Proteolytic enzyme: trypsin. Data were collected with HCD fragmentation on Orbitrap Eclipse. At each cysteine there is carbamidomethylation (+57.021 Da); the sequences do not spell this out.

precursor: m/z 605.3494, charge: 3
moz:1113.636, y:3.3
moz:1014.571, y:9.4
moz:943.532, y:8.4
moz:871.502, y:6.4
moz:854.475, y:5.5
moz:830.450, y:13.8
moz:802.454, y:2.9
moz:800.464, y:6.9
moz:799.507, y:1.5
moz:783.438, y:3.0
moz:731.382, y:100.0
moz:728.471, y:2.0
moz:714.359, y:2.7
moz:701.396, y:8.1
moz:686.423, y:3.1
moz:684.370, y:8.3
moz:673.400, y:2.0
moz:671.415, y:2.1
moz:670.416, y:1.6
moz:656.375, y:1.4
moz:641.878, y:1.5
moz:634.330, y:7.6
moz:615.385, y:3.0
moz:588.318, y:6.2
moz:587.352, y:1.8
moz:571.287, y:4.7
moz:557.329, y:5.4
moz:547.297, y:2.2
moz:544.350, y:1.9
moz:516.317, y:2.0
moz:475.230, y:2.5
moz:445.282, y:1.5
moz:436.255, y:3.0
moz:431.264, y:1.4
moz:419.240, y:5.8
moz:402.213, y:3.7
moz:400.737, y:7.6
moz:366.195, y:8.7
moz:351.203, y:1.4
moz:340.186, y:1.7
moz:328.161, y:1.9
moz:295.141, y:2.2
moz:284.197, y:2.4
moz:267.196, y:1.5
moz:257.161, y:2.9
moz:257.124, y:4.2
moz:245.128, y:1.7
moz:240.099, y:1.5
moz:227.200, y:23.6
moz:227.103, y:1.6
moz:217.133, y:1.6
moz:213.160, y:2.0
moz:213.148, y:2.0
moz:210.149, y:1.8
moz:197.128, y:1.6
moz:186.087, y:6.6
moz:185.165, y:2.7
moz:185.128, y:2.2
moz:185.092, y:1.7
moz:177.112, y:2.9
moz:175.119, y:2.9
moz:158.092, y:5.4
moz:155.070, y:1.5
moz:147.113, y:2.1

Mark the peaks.
175.119 y1, 419.240 y3, 547.297 y4, 634.330 y5, 731.382 y6, 366.195 y6^2, 830.450 y7, 943.532 y8, 1014.571 y9, 1113.636 y10, 557.329 y10^2, 186.087 b2, 257.124 b3, 328.161 b4, 475.230 b5, 588.318 b6, 701.396 b7, 800.464 b8, 871.502 b9, 402.213 y3-NH3, 714.359 y6-NH3, 240.099 b3-NH3, 571.287 b6-NH3, 684.370 b7-NH3, 783.438 b8-NH3, 854.475 b9-NH3, 158.092 a2, 673.400 a7, 185.092 internal PS, 185.128 internal AL, 185.165 internal LV-CO, 197.128 internal VP, 213.160 internal LV, 217.133 internal PF-CO, 245.128 internal PF, 284.197 internal LVA, 445.282 internal AFLL

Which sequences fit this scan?
1. NAAAFLLVALVPSQPFR [high]

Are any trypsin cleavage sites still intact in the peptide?
No missed sites.

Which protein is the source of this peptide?
Ubiquitin carboxyl-terminal hydrolase puf (puf, Q9VC56), residues 2956 to 2972.

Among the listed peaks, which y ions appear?
y1, y3, y4, y5, y6, y7, y8, y9 and y10.